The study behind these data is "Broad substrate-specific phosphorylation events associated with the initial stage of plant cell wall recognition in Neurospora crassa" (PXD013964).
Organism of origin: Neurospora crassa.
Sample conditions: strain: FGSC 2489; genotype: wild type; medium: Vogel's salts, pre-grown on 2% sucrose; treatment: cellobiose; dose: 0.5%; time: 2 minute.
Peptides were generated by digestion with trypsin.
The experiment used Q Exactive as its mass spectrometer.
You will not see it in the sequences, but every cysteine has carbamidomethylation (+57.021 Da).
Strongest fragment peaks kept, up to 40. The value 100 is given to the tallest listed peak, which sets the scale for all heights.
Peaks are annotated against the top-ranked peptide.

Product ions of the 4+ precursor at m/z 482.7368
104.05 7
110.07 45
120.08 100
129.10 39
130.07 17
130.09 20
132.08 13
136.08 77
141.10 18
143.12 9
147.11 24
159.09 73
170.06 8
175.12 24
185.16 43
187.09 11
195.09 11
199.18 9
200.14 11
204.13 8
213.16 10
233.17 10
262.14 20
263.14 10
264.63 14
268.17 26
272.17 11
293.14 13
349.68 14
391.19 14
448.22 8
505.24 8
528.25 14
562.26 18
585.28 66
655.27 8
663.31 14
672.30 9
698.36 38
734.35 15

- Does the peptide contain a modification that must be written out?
  No modifications to list.

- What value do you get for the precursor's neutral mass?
  1926.918 Da; that is (m/z − 1.00728) times 4.

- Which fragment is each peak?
  147.11 y(1), 262.14 y(2), 448.22 y(3), 505.24 y(4), 562.26 y(5), 663.31 y(6), 734.35 y(7), 213.16 b(2), 129.10 y(1)-H2O, 130.09 y(1)-NH3, 185.16 a(2), 195.09 int(HG), 110.07 Imm-H, 120.08 Imm-F, 136.08 Imm-Y, 159.09 Imm-W

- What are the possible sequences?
  VLWGPHGHYFATGGWDK
Reliability: 99%